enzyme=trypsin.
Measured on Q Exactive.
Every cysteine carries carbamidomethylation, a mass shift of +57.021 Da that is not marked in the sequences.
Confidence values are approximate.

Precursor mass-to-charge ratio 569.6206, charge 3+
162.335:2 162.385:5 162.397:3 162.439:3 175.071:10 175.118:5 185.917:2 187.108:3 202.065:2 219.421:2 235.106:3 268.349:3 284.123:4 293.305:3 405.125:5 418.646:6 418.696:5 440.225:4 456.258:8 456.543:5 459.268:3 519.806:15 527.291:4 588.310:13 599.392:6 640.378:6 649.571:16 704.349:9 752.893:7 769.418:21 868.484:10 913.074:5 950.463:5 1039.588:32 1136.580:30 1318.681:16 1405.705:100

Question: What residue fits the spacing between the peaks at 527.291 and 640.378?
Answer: Difference 113.087, in line with leucine or isoleucine (L/I) (residue mass 113.084).

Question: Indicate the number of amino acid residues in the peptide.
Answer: A total of 16 residues.

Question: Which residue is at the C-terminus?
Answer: It is arginine (R).

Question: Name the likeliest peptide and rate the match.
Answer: DSVSGQQHVELAPSPR, probability 0.99

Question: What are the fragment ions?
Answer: y1 at 175.118, y4 at 456.258, y5 at 527.291, y6 at 640.378, y7 at 769.418, y8 at 868.484, y12 at 1318.681, y13 at 1405.705, y14^2 at 752.893, b3-H2O at 284.123, a2 at 175.071, internal-SV at 187.108

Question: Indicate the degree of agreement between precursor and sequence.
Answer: The m/z calculates to 569.6201, so the error is +0.9 ppm.

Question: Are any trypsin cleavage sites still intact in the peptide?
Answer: No missed cleavages.